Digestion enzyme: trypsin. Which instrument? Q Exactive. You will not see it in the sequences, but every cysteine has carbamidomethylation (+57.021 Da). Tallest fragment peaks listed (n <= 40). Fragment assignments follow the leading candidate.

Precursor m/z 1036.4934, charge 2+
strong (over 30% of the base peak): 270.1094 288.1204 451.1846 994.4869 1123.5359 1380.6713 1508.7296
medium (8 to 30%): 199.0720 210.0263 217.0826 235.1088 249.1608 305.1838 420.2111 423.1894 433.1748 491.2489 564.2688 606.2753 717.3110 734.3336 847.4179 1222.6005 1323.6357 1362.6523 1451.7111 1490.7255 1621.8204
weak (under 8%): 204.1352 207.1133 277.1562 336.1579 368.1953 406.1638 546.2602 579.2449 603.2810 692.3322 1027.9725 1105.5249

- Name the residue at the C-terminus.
  K = lysine.

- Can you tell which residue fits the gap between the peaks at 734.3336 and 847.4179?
  A gap of 113.0843 fits leucine or isoleucine (L/I), residue mass 113.0841.

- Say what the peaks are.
  199.0720 = b_2-H2O, 204.1352 = y_2, 207.1133 = int. AY-CO, 217.0826 = b_2, 235.1088 = int. AY, 249.1608 = int. YI-CO, 270.1094 = b_3-H2O, 277.1562 = int. YI, 288.1204 = b_3, 305.1838 = y_3, 336.1579 = int. TAY, 420.2111 = y_4, 423.1894 = a_4, 433.1748 = b_4-H2O, 451.1846 = b_4, 491.2489 = y_5, 546.2602 = b_5-H2O, 564.2688 = b_5, 603.2810 = b_6-H2O, 606.2753 = y_6, 692.3322 = b_7, 717.3110 = y_7-NH3, 734.3336 = y_7, 847.4179 = y_8, 994.4869 = y_9, 1105.5249 = y_10-H2O, 1123.5359 = y_10, 1222.6005 = y_11, 1362.6523 = y_13-H2O, 1380.6713 = y_13, 1451.7111 = y_14, 1490.7255 = y_15-H2O, 1508.7296 = y_15, 1621.8204 = y_16

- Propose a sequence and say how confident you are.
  {"DTAYIGAGTVEFLQDADTGK": "very high"}

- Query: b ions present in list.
  b2, b3, b4, b5 and b7.